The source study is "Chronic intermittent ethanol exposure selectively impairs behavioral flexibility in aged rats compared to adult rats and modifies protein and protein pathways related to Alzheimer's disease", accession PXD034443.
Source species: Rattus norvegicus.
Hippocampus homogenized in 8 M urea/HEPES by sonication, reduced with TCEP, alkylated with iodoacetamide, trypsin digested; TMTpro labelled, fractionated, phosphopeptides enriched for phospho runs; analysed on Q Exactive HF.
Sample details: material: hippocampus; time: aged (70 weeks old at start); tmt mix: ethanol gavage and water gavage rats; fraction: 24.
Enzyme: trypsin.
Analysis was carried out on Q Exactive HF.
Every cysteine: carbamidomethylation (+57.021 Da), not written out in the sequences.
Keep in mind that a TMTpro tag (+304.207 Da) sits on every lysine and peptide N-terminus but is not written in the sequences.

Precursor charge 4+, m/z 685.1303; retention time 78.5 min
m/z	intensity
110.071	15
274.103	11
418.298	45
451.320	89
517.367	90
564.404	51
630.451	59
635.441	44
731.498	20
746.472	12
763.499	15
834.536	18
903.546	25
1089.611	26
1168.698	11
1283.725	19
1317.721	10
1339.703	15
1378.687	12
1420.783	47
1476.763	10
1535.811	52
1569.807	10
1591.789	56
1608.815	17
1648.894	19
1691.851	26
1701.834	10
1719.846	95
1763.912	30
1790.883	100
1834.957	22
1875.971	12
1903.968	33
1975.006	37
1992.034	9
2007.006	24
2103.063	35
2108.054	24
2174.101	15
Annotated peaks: {"imm H": 110.07, "internal TGD": 274.10, "b1": 418.30, "y1": 451.32, "b2": 517.37, "y2": 564.40, "b3": 630.45, "y3": 635.44, "b4": 731.50, "y4-NH3": 746.47, "y4": 763.50, "y5": 834.54, "b6": 903.55, "b8": 1089.61, "y9": 1283.73, "b10": 1317.72, "y10": 1420.78, "y11": 1535.81, "b12": 1591.79, "y12": 1648.89, "a13": 1691.85, "b13-H2O": 1701.83, "b13": 1719.85, "y13": 1763.91, "b14": 1790.88, "y14": 1834.96, "a15": 1875.97, "b15": 1903.97, "b16": 1975.01, "y16": 2007.01, "b17": 2103.06, "y17": 2108.05, "b18": 2174.10}
ID: IVITGDADIDHDQALAQAIK plus a sodium ion in place of a proton (+21.982 Da), site not determined 90%
Observed mass: 2736.492 Da